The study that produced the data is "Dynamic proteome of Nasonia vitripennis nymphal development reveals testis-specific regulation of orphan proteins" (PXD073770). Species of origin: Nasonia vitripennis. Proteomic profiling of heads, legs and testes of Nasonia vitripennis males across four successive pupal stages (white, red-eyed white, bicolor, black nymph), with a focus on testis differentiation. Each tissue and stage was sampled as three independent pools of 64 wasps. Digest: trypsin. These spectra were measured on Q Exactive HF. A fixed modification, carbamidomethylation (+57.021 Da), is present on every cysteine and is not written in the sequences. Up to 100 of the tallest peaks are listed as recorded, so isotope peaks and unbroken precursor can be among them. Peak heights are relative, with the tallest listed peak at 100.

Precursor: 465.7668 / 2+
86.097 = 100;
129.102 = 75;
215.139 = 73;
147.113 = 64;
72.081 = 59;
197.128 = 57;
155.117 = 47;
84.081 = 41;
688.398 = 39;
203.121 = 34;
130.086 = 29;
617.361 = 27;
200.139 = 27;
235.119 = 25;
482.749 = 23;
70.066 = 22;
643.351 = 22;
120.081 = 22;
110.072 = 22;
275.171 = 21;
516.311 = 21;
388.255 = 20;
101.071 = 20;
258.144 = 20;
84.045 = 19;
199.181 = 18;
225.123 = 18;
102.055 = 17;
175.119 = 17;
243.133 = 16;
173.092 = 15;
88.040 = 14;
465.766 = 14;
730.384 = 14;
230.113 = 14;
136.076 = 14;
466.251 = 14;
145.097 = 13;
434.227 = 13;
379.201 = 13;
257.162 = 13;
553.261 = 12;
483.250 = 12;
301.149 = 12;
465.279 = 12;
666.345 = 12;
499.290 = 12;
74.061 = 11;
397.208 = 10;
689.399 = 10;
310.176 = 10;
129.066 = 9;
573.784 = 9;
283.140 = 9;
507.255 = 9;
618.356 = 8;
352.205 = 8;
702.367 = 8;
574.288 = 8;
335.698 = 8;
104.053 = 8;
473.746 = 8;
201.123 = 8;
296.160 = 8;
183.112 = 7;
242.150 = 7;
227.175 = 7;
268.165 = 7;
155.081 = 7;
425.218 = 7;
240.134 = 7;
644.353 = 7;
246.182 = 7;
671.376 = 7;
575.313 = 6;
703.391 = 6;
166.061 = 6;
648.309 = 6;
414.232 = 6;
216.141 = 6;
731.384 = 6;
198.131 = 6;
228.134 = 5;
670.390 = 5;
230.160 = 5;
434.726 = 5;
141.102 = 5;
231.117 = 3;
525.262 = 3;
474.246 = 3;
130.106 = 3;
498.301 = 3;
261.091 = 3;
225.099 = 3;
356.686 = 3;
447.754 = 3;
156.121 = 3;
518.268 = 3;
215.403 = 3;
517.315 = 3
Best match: ELATQIQK
Est. probability: 0.99
Modifications: none
Theoretical neutral mass: 929.5182 Da
Organism: Nasonia vitripennis
Precursor neutral mass: 929.519 Da
Assigned peaks: 74.061 imm(T), 84.045 imm(E-H2O), 84.081 imm(K-NH3), 86.097 imm(L/I), 101.071 imm(Q), 102.055 a_1, 129.102 y_1-H2O, 130.086 y_1-NH3, 130.106 y_1-H2O iso1, 147.113 y_1, 215.139 a_2, 216.141 a_2 iso1, 225.123 b_2-H2O, 243.133 b_2, 257.162 y_2-H2O, 258.144 y_2-NH3, 275.171 y_2, 283.140 internal-ATQ-H2O, 296.160 b_3-H2O, 301.149 internal-ATQ, 335.698 y_6-H2O 2+, 388.255 y_3, 397.208 b_4-H2O, 414.232 internal-LATQ, 465.766 precursor 2+, 498.301 y_4-H2O, 499.290 y_4-NH3, 516.311 y_4, 517.315 y_4 iso1, 525.262 b_5-H2O, 617.361 y_5, 670.390 y_6-H2O, 671.376 y_6-NH3, 688.398 y_6, 689.399 y_6 iso1